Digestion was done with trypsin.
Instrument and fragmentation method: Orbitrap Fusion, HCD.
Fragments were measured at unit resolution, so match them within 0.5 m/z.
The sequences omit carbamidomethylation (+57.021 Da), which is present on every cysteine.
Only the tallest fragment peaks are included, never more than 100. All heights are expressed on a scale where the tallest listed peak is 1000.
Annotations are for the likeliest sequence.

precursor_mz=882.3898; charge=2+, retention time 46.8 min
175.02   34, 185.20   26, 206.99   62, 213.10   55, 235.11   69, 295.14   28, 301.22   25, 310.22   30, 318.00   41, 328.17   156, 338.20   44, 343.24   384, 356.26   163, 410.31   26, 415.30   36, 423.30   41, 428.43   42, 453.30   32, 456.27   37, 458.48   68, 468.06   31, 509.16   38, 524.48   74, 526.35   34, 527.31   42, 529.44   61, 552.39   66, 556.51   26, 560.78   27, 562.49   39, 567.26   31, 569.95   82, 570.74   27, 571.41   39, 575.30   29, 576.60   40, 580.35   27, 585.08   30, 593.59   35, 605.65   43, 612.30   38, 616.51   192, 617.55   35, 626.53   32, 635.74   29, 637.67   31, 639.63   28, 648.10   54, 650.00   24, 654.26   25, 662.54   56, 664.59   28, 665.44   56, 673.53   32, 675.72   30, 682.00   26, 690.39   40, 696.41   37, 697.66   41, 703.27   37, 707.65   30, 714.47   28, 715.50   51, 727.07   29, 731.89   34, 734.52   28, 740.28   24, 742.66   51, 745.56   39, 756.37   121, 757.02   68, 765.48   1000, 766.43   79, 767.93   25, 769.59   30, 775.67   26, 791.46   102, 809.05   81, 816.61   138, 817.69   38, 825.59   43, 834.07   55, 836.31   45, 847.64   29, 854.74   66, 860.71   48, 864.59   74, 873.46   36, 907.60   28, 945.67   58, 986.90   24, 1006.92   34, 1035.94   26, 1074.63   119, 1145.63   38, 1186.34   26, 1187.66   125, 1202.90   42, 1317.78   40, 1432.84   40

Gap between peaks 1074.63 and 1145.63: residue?
gap=71.00; residue=alanine (A); residue mass=71.04

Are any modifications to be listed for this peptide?
None.

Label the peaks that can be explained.
y15 2+ 765.48
y3 343.24
y6 616.51
y8 816.61
y15-H2O 2+ 756.37
y10 1074.63
a8 791.46
y16 2+ 809.05
y4 458.48
y5 529.44
y9 945.67
y7 715.50
b7 690.39
y13 1317.78
y14 1432.84
b5 562.49
y8 iso1 817.69
y11 1145.63
y6 iso1 617.55

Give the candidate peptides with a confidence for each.
- FSPDDGAEETVSADPAR [99%]

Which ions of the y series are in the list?
y3, y4, y5, y6, y7, y8, y9, y10, y11, y13, y14, y15 and y16.